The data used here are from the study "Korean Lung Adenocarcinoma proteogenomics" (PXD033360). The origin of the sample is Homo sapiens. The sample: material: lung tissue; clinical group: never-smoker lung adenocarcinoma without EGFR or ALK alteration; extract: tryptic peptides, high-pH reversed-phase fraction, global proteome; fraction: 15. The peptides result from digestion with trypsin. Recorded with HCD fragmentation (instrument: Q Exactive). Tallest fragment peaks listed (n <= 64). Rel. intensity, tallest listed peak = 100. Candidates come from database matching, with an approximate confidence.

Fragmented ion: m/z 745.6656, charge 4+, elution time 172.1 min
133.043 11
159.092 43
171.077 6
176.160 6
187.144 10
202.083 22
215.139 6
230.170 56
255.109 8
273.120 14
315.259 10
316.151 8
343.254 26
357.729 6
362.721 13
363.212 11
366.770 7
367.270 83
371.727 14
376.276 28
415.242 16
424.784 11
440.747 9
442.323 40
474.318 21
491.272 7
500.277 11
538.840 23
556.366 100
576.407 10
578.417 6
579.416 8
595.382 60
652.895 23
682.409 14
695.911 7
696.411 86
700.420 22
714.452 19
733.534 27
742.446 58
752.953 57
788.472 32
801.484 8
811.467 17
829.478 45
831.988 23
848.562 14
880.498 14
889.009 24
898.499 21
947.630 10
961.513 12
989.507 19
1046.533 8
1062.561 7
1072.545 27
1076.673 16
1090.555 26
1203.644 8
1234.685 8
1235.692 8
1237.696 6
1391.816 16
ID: (+229.16)-LVNWSC(+57.02)TLNSAISDIEVDK(+229.16)K(+229.16)
Match probability: 99%
PTMs: a TMT 6/10/11-plex tag on the N-terminus, carbamidomethylation on C6, a TMT 6/10/11-plex tag on K19 and a TMT 6/10/11-plex tag on K20
Monoisotopic mass: 2978.6355 Da
Precursor mass error: -0.8 ppm
Matched intensity: 84%
Bond coverage: 19 of 19
From protein: Valine--tRNA ligase (VARS1, P26640)
Position in protein: 474-493
Species: Homo sapiens
Order not shown by the fragments: none
Matched peaks:
133.043 11 imm C(cam)
159.092 43 imm W
171.077 6 ?
176.160 6 ?
187.144 10 int. TL-CO
202.083 22 int. NS
215.139 6 int. TL
230.170 56 tag ion
255.109 8 int. NSA-H2O
273.120 14 int. NSA
315.259 10 a1
316.151 8 int. ISD
343.254 26 b1
357.729 6 ?
362.721 13 ?
363.212 11 ?
366.770 7 ?
367.270 83 y2 2+
371.727 14 ?
376.276 28 y1
415.242 16 ?
424.784 11 y3 2+
440.747 9 ?
442.323 40 b2
474.318 21 y4 2+
491.272 7 ?
500.277 11 ?
538.840 23 y5 2+
556.366 100 b3
576.407 10 ?
578.417 6 ?
579.416 8 ?
595.382 60 y6 2+
652.895 23 y7 2+
682.409 14 ?
695.911 7 ?
696.411 86 y8 2+
700.420 22 ?
714.452 19 a4
733.534 27 y2
742.446 58 b4
752.953 57 y9 2+
788.472 32 y10 2+
801.484 8 a5
811.467 17 b5-H2O
829.478 45 b5
831.988 23 y11 2+
848.562 14 y3
880.498 14 y12-NH3 2+
889.009 24 y12 2+
898.499 21 ?
947.630 10 y4
961.513 12 a6
989.507 19 b6
1046.533 8 ?
1062.561 7 a7
1072.545 27 b7-H2O
1076.673 16 y5
1090.555 26 b7
1203.644 8 b8
1234.685 8 ?
1235.692 8 ?
1237.696 6 ?
1391.816 16 y8